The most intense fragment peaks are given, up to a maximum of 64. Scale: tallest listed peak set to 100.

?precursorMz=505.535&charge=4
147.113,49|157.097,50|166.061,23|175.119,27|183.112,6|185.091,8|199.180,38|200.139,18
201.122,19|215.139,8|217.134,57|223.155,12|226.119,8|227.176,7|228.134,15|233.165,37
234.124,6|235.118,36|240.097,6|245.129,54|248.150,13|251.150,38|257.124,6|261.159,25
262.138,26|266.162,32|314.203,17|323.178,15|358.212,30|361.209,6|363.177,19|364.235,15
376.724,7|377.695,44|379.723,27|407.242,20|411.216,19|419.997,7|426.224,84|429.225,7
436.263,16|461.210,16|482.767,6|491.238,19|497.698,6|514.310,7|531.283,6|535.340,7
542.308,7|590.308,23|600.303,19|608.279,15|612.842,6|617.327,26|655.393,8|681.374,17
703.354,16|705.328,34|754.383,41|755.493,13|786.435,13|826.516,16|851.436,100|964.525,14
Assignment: [+43.0058]-LLHKYPFILPHQQVDK [0.99]
Formula: C96H147N25O23; Calculated mass: 2018.1102 Da; Bonds covered: 11 of 15; Measured neutral mass: 2018.111 Da
Peaks accounted for:
147.113,49 (y1)|157.097,50 (b1)|166.061,23 (?)|175.119,27 (?)|183.112,6 (?)|185.091,8 (?)|199.180,38 (?)|200.139,18 (?)
201.122,19 (?)|215.139,8 (?)|217.134,57 (?)|223.155,12 (?)|226.119,8 (?)|227.176,7 (?)|228.134,15 (?)|233.165,37 (?)
234.124,6 (?)|235.118,36 (?)|240.097,6 (?)|245.129,54 (?)|248.150,13 (?)|251.150,38 (?)|257.124,6 (?)|261.159,25 (?)
262.138,26 (y2)|266.162,32 (?)|314.203,17 (?)|323.178,15 (?)|358.212,30 (PFI internal)|361.209,6 (y3)|363.177,19 (PHQ internal)|364.235,15 (?)
376.724,7 (?)|377.695,44 (y6++)|379.723,27 (?)|407.242,20 (b3)|411.216,19 (?)|419.997,7 (?)|426.224,84 (y7++)|429.225,7 (HKY internal)
436.263,16 (?)|461.210,16 (?)|482.767,6 (y8++)|491.238,19 (PHQQ internal)|497.698,6 (?)|514.310,7 (?)|531.283,6 (?)|535.340,7 (b4)
542.308,7 (LHKY internal)|590.308,23 (PHQQV internal)|600.303,19 (y5-NH3)|608.279,15 (?)|612.842,6 (y10++)|617.327,26 (y5)|655.393,8 (?)|681.374,17 (b5-NH3)
703.354,16 (?)|705.328,34 (?)|754.383,41 (y6)|755.493,13 (?)|786.435,13 (?)|826.516,16 (?)|851.436,100 (y7)|964.525,14 (y8)

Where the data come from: Biological source: Homo sapiens. Peptides were produced with trypsin as the protease. Fragmentation = HCD.